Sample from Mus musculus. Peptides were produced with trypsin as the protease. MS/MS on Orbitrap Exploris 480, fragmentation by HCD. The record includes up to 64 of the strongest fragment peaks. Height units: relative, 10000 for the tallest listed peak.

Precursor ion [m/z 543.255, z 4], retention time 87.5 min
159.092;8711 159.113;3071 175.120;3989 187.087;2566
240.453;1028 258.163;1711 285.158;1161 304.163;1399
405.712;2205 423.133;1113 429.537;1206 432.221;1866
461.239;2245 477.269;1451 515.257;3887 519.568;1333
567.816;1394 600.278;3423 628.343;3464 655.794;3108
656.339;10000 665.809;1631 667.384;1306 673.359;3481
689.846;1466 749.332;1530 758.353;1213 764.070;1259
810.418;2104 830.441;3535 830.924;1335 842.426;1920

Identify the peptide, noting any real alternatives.
DREAALWEMEEHQLQER
Match confidence: almost certain

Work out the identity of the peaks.
ion	m/z
b6	656.339
W immonium	159.092
y1	175.120
y5	673.359
a6	628.343
y9^2+	600.278
y10-H2O^2+	655.794
y7-H2O^2+	461.239
y6^2+	405.712
y6	810.418
b7	842.426
y3	432.221
b12^2+	749.332
y2	304.163

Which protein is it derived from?
Serine/threonine-protein kinase 10 (Stk10, O55098), residues 737 to 753.

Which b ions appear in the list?
b6, b7 and b12.